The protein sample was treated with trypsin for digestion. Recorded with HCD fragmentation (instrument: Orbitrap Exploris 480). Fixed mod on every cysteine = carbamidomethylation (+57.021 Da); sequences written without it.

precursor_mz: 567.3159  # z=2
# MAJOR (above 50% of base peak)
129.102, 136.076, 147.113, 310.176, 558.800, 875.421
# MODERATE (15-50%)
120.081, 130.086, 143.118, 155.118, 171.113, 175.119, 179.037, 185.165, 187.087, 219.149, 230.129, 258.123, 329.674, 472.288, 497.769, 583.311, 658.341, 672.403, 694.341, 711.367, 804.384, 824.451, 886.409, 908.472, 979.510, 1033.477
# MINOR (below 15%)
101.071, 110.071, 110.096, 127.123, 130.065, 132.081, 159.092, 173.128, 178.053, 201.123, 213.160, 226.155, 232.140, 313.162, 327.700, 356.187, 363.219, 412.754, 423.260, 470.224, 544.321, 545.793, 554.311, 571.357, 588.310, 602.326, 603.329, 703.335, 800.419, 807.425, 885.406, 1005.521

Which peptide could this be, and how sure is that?
(+26.02)-KADEIQIYK - very likely, 85%; or anything else - long shot, 15%

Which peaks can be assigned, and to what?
[(558.80, "precursor-NH3++"), (129.10, "y1-H2O"), (136.08, "immonium Y"), (147.11, "y1"), (310.18, "y2"), (711.37, "b6"), (824.45, "b7"), (694.34, "b6-NH3"), (155.12, "b1"), (130.09, "y1-NH3"), (979.51, "y8"), (583.31, "b5"), (908.47, "y7"), (807.43, "b7-NH3"), (127.12, "a1"), (101.07, "immonium Q"), (470.22, "b4"), (423.26, "y3"), (356.19, "b6++"), (226.16, "b2")]

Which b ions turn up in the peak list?
b1, b2, b4, b5, b6 and b7.